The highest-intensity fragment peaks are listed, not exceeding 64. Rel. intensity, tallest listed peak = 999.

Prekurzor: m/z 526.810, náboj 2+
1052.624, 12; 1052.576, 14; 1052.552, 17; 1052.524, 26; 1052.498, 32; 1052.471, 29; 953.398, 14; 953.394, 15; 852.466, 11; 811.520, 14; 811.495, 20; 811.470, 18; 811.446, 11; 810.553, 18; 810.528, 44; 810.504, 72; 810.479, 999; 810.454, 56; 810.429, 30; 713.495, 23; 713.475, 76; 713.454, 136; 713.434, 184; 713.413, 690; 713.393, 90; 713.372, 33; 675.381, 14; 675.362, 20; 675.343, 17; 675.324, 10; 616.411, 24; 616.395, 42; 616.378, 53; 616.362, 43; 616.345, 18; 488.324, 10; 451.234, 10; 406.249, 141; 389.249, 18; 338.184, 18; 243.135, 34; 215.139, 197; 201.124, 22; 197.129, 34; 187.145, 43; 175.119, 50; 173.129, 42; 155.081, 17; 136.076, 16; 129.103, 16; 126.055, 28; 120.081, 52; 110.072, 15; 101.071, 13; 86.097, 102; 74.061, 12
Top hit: EIPPGAVITR (secure)
Chemical formula: C47H81N13O14; Share of listed intensity explained: 44%; Backbone bonds with an ion: 6 of 9; Source protein: Zinc finger and SCAN domain-containing protein 29 (ZSCAN29, Q8IWY8); Observed mass: 1051.605 Da; Order taken from the database: E1-I2, G5-A6, I8-T9
Fragment assignments:
74.061,imm T
86.097,imm L/I
155.081,internal-PG
175.119,y1
215.139,a2
243.135,b2
389.249,y3
488.324,y4
616.378,y6
713.434,y7
810.479,y8

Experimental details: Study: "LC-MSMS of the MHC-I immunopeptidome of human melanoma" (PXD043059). The sample comes from Homo sapiens. Sample details: extract: MHC class I immunoprecipitated peptides. Was there a digestion step? No, the peptides were measured without protease treatment. Instrument for these spectra: orbitrap.